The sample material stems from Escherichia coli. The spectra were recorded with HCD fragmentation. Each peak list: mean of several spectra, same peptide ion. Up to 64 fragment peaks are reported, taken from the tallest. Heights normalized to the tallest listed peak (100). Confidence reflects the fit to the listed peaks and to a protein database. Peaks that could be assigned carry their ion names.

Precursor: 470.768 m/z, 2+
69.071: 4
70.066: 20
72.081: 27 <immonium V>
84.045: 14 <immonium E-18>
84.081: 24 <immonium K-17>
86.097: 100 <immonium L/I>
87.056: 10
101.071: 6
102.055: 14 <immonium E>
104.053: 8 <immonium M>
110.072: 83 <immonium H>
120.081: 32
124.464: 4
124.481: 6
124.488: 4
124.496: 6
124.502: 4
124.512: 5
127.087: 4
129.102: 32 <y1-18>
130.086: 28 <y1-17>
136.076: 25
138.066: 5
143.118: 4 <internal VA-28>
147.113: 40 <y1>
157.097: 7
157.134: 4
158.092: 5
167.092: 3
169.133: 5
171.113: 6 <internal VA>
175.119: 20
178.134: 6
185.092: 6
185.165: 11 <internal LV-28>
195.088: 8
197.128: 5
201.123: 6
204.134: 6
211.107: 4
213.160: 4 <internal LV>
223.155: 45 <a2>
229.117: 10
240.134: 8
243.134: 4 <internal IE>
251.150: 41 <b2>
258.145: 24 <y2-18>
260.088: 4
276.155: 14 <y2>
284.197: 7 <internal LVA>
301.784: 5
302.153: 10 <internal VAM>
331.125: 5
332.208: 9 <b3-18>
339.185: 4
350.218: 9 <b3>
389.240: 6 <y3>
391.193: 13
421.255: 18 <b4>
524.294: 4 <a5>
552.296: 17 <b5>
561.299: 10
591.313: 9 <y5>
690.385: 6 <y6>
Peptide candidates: {"HLVAMIEK": "near certain"}
Calculated monoisotopic mass: 939.5212 Da | Intensity explained: 69% | Bond coverage: 6 of 7 | Protein: Bifunctional aspartokinase/homoserine dehydrogenase 1 (thrA, P00561) | Position in protein: 46-53 | Residues the ladder does not order: H1-L2